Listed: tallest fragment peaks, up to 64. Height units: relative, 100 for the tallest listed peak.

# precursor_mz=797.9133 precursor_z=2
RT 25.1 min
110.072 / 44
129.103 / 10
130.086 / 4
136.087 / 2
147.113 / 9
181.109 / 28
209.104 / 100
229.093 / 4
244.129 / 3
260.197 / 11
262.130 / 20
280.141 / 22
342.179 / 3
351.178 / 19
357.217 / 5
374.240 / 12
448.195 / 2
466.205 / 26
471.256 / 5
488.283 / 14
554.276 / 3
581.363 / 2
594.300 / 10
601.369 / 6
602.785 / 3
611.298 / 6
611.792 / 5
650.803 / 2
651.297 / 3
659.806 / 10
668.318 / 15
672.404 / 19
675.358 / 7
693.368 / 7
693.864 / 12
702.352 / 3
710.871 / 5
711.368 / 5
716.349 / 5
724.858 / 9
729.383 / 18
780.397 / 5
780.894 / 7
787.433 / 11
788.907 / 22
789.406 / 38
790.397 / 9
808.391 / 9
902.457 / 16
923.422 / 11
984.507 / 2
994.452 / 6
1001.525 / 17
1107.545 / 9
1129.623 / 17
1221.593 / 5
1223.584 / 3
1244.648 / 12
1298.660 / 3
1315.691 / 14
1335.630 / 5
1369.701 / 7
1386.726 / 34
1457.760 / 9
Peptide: HAAADKVDDALNNLK
Conf.: 99%
Theoretical neutral mass: 1593.8111 Da
Matched intensity: 95%
Cleavages seen: 14 of 14
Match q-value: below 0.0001
Protein match: NADH-quinone oxidoreductase (nuoG, A0A6L9JWE0)
Protein's organism: Photorhabdus laumondii
Matched peaks: 110.072 is H immonium | 129.103 is y1-H2O | 130.086 is y1-NH3 | 147.113 is y1 | 181.109 is a2 | 209.104 is b2 | 229.093 is internal NN | 244.129 is internal DK | 260.197 is y2 | 262.130 is b3-H2O | 280.141 is b3 | 342.179 is internal LNN | 351.178 is b4 | 357.217 is y3-NH3 | 374.240 is y3 | 448.195 is b5-H2O | 466.205 is b5 | 471.256 is y4-NH3 | 488.283 is y4 | 554.276 is b11++ | 594.300 is b6 | 601.369 is y5 | 602.785 is b12-NH3++ | 611.298 is b12++ | 611.792 is b12++ 13C | 659.806 is b13-NH3++ | 668.318 is b13++ | 672.404 is y6 | 675.358 is b7-H2O | 693.368 is b7 | 693.864 is y13++ | 716.349 is b14-NH3++ | 724.858 is b14++ | 729.383 is y14++ | 780.397 is a8 | 787.433 is y7 | 788.907 is prec-H2O++ | 789.406 is prec-NH3++ | 808.391 is b8 | 902.457 is y8 | 923.422 is b9 | 984.507 is y9-NH3 | 994.452 is b10 | 1001.525 is y9 | 1107.545 is b11 | 1129.623 is y10 | 1221.593 is b12 | 1244.648 is y11 | 1298.660 is y12-NH3 | 1315.691 is y12 | 1335.630 is b13 | 1369.701 is y13-NH3 | 1386.726 is y13 | 1457.760 is y14

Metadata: The specimen is from Photorhabdus laumondii. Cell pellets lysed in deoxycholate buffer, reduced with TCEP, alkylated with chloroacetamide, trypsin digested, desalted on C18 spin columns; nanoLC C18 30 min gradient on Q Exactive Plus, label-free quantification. For digestion, trypsin was used.